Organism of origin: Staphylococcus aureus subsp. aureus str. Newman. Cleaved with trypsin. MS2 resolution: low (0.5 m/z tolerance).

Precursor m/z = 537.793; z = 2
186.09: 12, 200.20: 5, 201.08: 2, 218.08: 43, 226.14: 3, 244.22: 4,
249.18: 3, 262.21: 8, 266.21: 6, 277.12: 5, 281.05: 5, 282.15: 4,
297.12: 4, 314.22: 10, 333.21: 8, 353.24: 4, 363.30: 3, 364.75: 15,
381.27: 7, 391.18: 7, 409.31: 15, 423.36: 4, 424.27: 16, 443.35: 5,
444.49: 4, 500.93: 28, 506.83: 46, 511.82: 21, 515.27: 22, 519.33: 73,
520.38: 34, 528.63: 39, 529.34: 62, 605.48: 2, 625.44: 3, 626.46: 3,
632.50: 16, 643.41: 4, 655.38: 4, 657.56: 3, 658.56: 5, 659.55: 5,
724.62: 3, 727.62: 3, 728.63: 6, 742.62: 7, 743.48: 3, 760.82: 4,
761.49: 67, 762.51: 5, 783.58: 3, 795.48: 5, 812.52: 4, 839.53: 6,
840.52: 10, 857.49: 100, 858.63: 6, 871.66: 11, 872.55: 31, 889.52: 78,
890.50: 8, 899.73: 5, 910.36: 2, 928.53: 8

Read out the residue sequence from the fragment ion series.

A precursor at m/z 537.793 with charge 2+ means a neutral mass of 1073.571 Da.

y series, C-terminal residue first, counted from water plus a proton (19.018):
y2 218.08: +199.06 = a gap consistent with A + K/Q
y3 333.21: +115.13 = D
y ion 632.50: +299.29 = a gap consistent with L/I + W
y ion 761.49: +128.99 = E
y ion 889.52: +128.03 = K/Q
Remainder from the last y ion to MH+: 185.06 = K/Q with the terminal +57.02

b series, read from the N-terminus, starting from a proton (1.007):
b1 186.09: +185.08 = K/Q with the terminal +57.02
b2 314.22: +128.13 = K/Q
b3 443.35: +129.13 = E
b5 643.41: +200.06 = a gap consistent with A + E, or L/I + S, or T + V
b7 857.49: +214.08 = a gap consistent with D + V, or L/I + T
b8 928.53: +71.04 = A
What is left from the last b ion to MH+ less water: 128.04 = K/Q

Across the two ladders, b 643.41 to the complement of y 333.21: 98.97 = V

Putting the steps together: [Carbamidomethyl]-(K/Q)(K/Q)E{200.06}VDA(K/Q). This is not a full sequence.

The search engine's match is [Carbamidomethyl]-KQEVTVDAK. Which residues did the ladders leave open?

VT accounts for the 200.06 gap (calc. 200.116).
The peptide's calculated mass is 1073.572 Da.

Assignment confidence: 90%
Interpreted peaks:
ion	m/z
b1	186.09
y2-H2O	200.20
y2	218.08
b2-NH3	297.12
b2	314.22
y3	333.21
y7++	381.27
b3	443.35
y5-H2O	515.27
precursor-H2O++	528.63
b5-H2O	625.44
b5-NH3	626.46
y6	632.50
b5	643.41
y7	761.49
y7 isotope	762.51
b7-H2O	839.53
b7-NH3	840.52
b7	857.49
b7 isotope	858.63
y8	889.52
y8 isotope	890.50
b8	928.53